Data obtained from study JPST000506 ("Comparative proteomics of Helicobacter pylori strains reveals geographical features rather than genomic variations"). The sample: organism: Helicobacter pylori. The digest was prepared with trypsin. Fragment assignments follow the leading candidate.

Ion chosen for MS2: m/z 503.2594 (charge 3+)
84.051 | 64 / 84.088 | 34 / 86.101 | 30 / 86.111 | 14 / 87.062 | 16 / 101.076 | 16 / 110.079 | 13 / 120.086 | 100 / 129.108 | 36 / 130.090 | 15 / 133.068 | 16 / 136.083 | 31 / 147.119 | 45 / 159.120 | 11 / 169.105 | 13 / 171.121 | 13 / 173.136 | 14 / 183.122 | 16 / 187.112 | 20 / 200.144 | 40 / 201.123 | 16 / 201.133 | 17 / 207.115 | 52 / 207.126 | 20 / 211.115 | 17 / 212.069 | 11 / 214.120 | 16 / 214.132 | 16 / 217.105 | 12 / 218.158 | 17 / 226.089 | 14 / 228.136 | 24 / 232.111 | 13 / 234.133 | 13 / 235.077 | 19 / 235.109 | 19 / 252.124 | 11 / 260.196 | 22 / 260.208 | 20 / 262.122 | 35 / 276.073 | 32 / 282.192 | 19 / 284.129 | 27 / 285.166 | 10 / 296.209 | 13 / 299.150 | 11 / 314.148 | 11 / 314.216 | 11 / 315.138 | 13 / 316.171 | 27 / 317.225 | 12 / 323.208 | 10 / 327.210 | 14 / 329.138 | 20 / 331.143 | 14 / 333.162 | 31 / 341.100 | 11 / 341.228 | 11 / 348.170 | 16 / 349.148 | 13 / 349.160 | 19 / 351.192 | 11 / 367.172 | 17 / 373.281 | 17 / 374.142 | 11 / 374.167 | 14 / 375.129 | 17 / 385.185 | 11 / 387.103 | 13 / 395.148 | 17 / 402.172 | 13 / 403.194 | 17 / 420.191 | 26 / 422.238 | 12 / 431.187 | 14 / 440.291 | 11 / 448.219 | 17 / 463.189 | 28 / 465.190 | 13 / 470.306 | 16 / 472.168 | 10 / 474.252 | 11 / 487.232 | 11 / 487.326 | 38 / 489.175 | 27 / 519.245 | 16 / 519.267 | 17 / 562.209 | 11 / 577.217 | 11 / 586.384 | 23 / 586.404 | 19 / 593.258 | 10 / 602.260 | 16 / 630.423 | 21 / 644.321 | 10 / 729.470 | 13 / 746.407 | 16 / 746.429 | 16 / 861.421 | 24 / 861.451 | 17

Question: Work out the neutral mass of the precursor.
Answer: The calculation (m/z − 1.00728) × 3 returns 1506.756 Da.

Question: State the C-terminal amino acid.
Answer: K, that is, lysine.

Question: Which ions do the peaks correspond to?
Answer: 130.090 = y1-NH3 | 147.119 = y1 | 187.112 = b2 | 260.196 = y2 | 316.171 = b3-H2O | 373.281 = y3 | 422.238 = y7-H2O^2+ | 431.187 = b4-NH3 | 448.219 = b4 | 470.306 = y4-NH3 | 487.326 = y4 | 519.267 = b5 | 586.384 = y5 | 746.429 = y6 | 861.451 = y7

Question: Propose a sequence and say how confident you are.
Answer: VSFNAQDC[Carbamidomethyl]VNILK
Conf.: 99%